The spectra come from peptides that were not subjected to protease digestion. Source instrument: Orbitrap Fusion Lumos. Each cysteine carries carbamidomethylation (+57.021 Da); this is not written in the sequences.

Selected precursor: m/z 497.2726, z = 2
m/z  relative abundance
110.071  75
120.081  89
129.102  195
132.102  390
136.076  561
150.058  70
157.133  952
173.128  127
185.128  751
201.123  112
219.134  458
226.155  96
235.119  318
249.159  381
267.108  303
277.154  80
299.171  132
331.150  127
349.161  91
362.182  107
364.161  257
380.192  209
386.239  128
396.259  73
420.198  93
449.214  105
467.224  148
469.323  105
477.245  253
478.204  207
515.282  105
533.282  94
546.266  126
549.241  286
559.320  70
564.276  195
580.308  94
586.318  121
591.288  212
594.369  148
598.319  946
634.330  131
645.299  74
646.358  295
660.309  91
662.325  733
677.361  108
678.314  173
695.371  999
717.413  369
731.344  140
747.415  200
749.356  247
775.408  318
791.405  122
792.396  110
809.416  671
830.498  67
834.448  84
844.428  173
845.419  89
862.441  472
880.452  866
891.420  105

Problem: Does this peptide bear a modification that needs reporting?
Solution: No reportable modification.

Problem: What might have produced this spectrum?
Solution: LANPHELSL
Confidence: 99%

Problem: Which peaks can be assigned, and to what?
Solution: 110.071 is imm. H; 132.102 is y1; 157.133 is a2; 185.128 is b2; 201.123 is y2-18; 219.134 is y2; 235.119 is internal-PH; 267.108 is internal-HE; 299.171 is b3; 349.161 is internal-NPH; 362.182 is internal-HEL-18; 364.161 is internal-PHE; 380.192 is internal-HEL; 420.198 is internal-ANPH; 467.224 is internal-HELS; 477.245 is internal-PHEL; 478.204 is internal-NPHE; 533.282 is b5; 564.276 is internal-PHELS; 580.308 is y5-18; 598.319 is y5; 634.330 is a6; 645.299 is b6-17; 662.325 is b6; 677.361 is y6-18; 695.371 is y6; 747.415 is a7; 775.408 is b7; 791.405 is y7-18; 809.416 is y7; 834.448 is a8; 844.428 is b8-18; 845.419 is b8-17; 862.441 is b8; 880.452 is y8

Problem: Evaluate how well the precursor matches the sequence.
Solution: Since the calculated m/z is 497.2718, the error works out to +1.6 ppm.

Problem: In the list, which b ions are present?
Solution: b2, b3, b5, b6, b7 and b8.